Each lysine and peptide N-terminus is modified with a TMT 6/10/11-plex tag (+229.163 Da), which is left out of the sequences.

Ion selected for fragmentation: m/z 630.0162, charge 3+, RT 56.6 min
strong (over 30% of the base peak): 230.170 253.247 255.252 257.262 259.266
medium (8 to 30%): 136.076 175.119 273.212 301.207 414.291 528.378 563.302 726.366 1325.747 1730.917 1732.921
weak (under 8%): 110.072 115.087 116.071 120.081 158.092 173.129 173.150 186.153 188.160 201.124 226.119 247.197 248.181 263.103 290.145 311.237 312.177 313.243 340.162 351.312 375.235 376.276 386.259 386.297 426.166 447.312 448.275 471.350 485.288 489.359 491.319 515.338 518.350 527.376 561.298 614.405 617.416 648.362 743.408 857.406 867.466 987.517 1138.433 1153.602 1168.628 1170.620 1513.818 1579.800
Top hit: AFDYMLKGESIR
Confidence: confident
Chemical formula: C80[13C]8H140N18[15N]2O23S | Error: -3.3 ppm | Matched intensity: 32% | Backbone bonds with an ion: 8 of 11 | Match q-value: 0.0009 | Neutral mass: 1887.027 Da | Residues the ladder does not order: L6-K7, G8-E9, S10-I11
Ions assigned: 175.119 = y1, 375.235 = y3, 561.298 = y5, 1325.747 = y9, 301.207 = b1, 448.275 = b2, 563.302 = b3, 726.366 = b4, 857.406 = b5, 1513.818 = b9, 158.092 = y1-NH3, 273.212 = a1, 426.166 = int FDY, 120.081 = Imm-F, 136.076 = Imm-Y, 230.170 = whole tag

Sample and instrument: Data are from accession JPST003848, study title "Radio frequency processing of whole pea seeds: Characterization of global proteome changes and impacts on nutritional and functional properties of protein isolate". Sample: Lathyrus oleraceus subsp. oleraceus. The sample: material: seed protein isolate. Protein cleavage by trypsin. What were the spectra measured on? Q Exactive.